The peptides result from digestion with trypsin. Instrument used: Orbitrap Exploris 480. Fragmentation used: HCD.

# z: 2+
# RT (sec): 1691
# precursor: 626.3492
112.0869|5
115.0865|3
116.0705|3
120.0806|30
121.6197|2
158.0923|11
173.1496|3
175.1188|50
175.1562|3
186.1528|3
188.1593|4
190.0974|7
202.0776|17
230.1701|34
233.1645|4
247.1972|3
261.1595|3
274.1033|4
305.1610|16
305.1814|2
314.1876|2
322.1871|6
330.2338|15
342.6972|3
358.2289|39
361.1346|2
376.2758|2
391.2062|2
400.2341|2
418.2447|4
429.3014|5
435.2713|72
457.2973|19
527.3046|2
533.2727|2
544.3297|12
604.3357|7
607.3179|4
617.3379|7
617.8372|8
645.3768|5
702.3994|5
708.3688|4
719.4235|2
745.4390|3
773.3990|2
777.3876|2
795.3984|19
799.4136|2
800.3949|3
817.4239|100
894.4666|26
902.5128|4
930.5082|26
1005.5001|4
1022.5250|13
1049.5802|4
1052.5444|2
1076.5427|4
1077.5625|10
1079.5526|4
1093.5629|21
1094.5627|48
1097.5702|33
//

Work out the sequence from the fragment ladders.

Precursor record: m/z 626.3492 | charge 2+ | neutral mass 1250.684 Da.

Here is the y series, read from the C-terminus and starting from water plus a proton (19.018):
y1 175.1188: +156.1010 = R
y2 322.1871: +147.0683 = F
y3 435.2713: +113.0842 = L/I
y5 607.3179: +172.0466 = a gap, perhaps D + G
y6 708.3688: +101.0509 = T
y7 795.3984: +87.0296 = S
y8 894.4666: +99.0682 = V
The last y ion falls 357.22 short of MH+, which corresponds to Q with the terminal +229.16

With a proton (1.007) as the starting point, the b ladder from the N-terminus reads:
b1 358.2289: +357.2216 = Q with the terminal +229.16
b2 457.2973: +99.0684 = V
b3 544.3297: +87.0324 = S
b4 645.3768: +101.0471 = T
b5 702.3994: +57.0226 = G
b6 817.4239: +115.0245 = D
b7 930.5082: +113.0843 = L/I
Mass difference, last b ion to MH+ minus H2O: 303.17 = a gap, perhaps F + R

The matching peptide is (tmt)-QVSTGDLFR; 1250.682 Da is its calculated mass. The masses do not tell L from I, so that choice is not read from the ladders.

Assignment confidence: confident
Matched peaks:
mz,ion
112.0869,Imm-R-NH3
120.0806,Imm-F
158.0923,y_1-NH3
175.1188,y_1
230.1701,whole tag
233.1645,internal-LF-CO
261.1595,internal-LF
274.1033,internal-TGD
305.1610,y_2-NH3
322.1871,y_2
330.2338,a_1
358.2289,b_1
361.1346,internal-STGD
418.2447,y_3-NH3
429.3014,a_2
435.2713,y_3
457.2973,b_2
527.3046,b_3-NH3
533.2727,y_4-NH3
544.3297,b_3
607.3179,y_5
617.3379,precursor-H2O²⁺
617.8372,precursor-NH3²⁺
645.3768,b_4
702.3994,b_5
708.3688,y_6
777.3876,y_7-H2O
795.3984,y_7
799.4136,b_6-H2O
800.3949,b_6-NH3
817.4239,b_6
894.4666,y_8
902.5128,a_7
930.5082,b_7